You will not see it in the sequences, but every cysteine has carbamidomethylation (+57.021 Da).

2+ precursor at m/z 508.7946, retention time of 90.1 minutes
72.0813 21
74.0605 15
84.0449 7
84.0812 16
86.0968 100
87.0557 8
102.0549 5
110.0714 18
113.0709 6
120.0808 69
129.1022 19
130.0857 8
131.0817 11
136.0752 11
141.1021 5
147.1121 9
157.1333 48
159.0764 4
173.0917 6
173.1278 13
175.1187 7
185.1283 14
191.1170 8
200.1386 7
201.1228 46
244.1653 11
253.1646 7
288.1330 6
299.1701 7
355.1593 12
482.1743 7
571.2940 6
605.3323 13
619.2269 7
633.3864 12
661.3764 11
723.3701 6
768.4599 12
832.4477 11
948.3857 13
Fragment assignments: {"imm T": 74.0605, "imm K-NH3": 84.0812, "imm L/I": 86.0968, "imm N": 87.0557, "y1-H2O": 129.1022, "y1-NH3": 130.0857, "y1": 147.1121, "a2": 157.1333, "b2": 185.1283, "y2": 244.1653, "b3": 299.1701, "y5": 605.3323, "y7-CH4SO": 768.4599, "y7": 832.4477}
Sequence: ALNLTM(ox)LPK
Match confidence: fair, 75%
Alternative assignments: something else - speculative, 25%
Measured neutral mass: 1015.575 Da

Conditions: enzyme=trypsin. The instrument was Q Exactive Plus.